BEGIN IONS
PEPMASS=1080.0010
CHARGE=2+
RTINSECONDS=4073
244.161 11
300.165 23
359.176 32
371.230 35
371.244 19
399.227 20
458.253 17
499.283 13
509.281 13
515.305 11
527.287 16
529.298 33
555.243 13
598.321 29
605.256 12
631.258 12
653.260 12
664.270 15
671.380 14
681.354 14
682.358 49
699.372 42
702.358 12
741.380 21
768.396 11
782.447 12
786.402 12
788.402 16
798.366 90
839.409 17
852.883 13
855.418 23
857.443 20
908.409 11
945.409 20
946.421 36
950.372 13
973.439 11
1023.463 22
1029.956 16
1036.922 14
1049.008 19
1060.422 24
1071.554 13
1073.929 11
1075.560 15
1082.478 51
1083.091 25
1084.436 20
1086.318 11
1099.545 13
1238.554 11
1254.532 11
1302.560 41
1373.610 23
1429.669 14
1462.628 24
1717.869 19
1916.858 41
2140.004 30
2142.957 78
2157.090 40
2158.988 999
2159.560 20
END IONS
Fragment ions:
y(6)	798.366
y(7) +M(+15.99)	945.409
y(8) +D	1060.422
y(10) +EL	1302.560
y(11) +A	1373.610
y(18)	1916.858
y(19)^2+ +E	1023.463
b(4)	399.227
b(6) +GA	527.287
b(7) +A	598.321
b(8) +T	699.372
b(9) +S	786.402
b(10) +A	857.443
b(6)-H2O	509.281
b(8)-H2O	681.354
b(9)-H2O	768.396
a(4)	371.230
a(8)	671.380
parent	2158.988
Ranking:
* IEGVGAATSAELDM(+15.99)PFYEDK (0.99)
Theoretical neutral mass: 2157.9776 Da | Error: +4.6 ppm | Share of listed intensity explained: 62% | Bond coverage: 11 of 19 | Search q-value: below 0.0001 | Protein match: Microtubule-associated protein 2 (MAP2, P11137) | Location: 547-566 | Taxon: Homo sapiens | Neutral mass: 2157.987 Da | Residues the ladder does not order: G3-V4, G5-A6, E11-L12, P15-K20

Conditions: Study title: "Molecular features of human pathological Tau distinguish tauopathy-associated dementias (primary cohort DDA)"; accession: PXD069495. Species of origin: Homo sapiens. Digested with trypsin. Tandem mass spectra were obtained on timsTOF Pro.